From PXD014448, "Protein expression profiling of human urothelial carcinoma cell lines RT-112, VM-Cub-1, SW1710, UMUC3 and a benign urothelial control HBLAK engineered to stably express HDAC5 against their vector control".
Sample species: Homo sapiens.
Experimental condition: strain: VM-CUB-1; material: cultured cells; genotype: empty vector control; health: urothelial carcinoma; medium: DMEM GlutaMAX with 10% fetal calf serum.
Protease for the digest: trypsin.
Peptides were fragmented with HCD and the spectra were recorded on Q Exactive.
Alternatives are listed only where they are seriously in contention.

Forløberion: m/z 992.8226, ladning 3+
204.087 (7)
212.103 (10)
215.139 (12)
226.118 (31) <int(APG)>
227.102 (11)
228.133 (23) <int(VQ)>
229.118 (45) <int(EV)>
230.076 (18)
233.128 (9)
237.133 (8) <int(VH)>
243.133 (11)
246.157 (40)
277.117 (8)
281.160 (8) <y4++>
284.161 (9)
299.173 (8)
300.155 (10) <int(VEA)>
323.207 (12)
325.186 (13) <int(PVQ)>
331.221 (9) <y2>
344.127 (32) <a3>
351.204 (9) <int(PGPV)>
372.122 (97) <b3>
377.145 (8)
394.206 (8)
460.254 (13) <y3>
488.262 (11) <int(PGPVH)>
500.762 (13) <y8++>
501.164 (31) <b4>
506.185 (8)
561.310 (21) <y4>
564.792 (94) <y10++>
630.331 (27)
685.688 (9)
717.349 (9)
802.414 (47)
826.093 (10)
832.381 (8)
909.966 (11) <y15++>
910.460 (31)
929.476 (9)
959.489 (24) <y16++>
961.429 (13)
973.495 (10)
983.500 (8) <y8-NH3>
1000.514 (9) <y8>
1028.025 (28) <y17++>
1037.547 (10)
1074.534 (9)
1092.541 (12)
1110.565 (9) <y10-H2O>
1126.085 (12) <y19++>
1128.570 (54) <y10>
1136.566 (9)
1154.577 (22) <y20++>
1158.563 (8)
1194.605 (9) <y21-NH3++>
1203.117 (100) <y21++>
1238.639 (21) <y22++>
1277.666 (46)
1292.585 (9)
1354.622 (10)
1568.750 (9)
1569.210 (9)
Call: C[+39.9949]EVEAPGPVHVYWLLDGAPVQDTERR
Estimated probability: 0.70
Also possible: none in contention
Neutral mass: 2975.446 Da